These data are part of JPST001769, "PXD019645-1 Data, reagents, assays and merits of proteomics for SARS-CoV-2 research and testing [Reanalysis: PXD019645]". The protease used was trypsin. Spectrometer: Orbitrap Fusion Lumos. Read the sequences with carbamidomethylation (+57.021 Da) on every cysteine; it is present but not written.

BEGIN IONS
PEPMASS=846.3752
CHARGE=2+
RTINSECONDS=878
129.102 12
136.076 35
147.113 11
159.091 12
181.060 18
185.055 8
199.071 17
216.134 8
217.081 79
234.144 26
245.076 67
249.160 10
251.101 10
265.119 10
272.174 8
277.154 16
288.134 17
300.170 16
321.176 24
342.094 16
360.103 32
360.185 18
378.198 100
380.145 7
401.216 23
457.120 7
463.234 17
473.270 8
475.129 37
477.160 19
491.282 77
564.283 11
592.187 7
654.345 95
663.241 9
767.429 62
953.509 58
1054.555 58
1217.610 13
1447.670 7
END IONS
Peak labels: {"y4": 378.198, "y6": 654.345, "a2": 217.081, "y5": 491.282, "b2": 245.076, "y7": 767.429, "y9": 1054.555, "y8": 953.509, "b4": 475.129, "Imm-Y": 136.076, "b3": 360.103, "y2": 234.144, "y3": 321.176, "internal TWL": 401.216, "y4-H2O": 360.185, "internal WLY": 463.234, "internal TW": 288.134, "internal WL": 300.170, "b3-H2O": 342.094, "internal LY": 277.154, "y10": 1217.610, "y1-H2O": 129.102, "Imm-W": 159.091, "y1": 147.113, "internal YTWL": 564.283, "internal LY-CO": 249.160, "internal YT": 265.119, "y5-H2O": 473.270, "internal WL-CO": 272.174, "y2-H2O": 216.134, "b4-H2O": 457.120, "y12": 1447.670, "internal DYT": 380.145}
Candidates:
1. DEDDYTWLYIGSSK (0.99)
PTMs: none
Share of listed intensity explained: 92%
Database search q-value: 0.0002